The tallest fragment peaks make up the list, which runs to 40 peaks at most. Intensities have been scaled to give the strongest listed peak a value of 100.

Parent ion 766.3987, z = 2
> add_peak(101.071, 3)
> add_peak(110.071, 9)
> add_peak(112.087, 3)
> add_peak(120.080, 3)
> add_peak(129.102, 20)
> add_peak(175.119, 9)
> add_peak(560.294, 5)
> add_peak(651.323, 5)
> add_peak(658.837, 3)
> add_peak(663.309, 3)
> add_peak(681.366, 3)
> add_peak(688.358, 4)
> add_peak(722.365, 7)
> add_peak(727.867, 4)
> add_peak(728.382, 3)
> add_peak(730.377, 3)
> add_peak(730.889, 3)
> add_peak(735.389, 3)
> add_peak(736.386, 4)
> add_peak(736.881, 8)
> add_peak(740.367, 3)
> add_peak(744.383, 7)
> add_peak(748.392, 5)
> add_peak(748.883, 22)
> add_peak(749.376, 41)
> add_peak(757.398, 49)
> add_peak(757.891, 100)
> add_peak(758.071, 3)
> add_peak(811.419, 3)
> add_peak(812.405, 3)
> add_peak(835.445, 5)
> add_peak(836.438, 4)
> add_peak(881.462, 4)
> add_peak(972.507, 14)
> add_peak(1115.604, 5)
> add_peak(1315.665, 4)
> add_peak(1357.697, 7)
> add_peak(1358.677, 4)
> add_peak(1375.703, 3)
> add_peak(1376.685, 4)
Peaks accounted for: y1 = 175.119 | y6 = 651.323 | y7 = 722.365 | y8 = 835.445 | y9 = 972.507 | b5 = 560.294 | b8 = 881.462 | b13 = 1357.697 | y12-NH3 = 1315.665 | a1 = 101.071 | prec-H2O^2+ = 757.398 | prec-NH3^2+ = 757.891 | immonium H = 110.071 | immonium R-NH3 = 112.087 | immonium F = 120.080
Best candidate: QAGFRHLASFQGGR
P(correct): 0.90
Chemical formula: C67H102N24O18
Cleavages seen: 5 of 13
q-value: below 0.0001
Taxon: Akkermansia muciniphila
Measured neutral mass: 1530.783 Da
Order not shown by the fragments: Q1-R5, S9-G13

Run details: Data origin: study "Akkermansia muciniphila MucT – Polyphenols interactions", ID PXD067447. The sample derives from Akkermansia muciniphila ATCC BAA-835. Sample details: strain: MucT (ATCC BAA-835); material: cells; medium: basal medium; treatment: vehicle control; time: 21 h. Digestion: trypsin. MS/MS on Orbitrap Exploris 480, fragmentation by HCD.